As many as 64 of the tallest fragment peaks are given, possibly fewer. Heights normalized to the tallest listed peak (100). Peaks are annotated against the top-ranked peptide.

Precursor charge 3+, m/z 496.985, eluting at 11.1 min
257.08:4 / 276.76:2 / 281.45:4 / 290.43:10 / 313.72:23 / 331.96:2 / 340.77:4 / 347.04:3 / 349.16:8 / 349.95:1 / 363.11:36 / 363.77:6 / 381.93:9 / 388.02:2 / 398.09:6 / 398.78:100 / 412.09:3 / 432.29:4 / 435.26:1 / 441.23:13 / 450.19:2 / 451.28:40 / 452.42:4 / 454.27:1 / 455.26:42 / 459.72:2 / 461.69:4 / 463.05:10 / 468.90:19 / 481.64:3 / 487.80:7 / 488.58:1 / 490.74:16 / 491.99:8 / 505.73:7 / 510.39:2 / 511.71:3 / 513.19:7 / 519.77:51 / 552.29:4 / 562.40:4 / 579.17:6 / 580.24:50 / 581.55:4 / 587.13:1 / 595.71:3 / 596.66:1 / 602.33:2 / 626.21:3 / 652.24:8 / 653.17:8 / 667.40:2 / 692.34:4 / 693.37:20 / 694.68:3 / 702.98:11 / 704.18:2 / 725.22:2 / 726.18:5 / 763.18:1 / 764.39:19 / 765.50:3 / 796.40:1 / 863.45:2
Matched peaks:
y1 451.28
y2 580.24
y3 693.37
y4 764.39
y5 863.45
y5++ 432.29
b2 513.19
b2++ 257.08
b3++ 313.72
b4++ 363.11
b5 796.40
b5++ 398.78
b6++ 455.26
b7++ 519.77
y1 isotope 452.42
y4 isotope 765.50
Hits:
* (itraq8)-AHLVAIEK(itraq8) - 99%
Formula: C54[13C]14H117N17[15N]2O17
Calculated monoisotopic mass: 1487.9285 Da
Share of listed intensity explained: 63%
Backbone bonds with an ion: 6 of 7
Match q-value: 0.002
Source protein: NADPH-dependent aldehyde reductase ARI1 (ARI1, P53111)
Residues: 252-259
Order not fixed by the main ion series: A1-H2

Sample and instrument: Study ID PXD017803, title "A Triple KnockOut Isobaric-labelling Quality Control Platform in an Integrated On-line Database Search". Origin (species): Saccharomyces cerevisiae. Protein digestion was performed with trypsin. The experiment used CID for fragmentation. Fragments were measured at unit resolution, so match them within 0.5 m/z.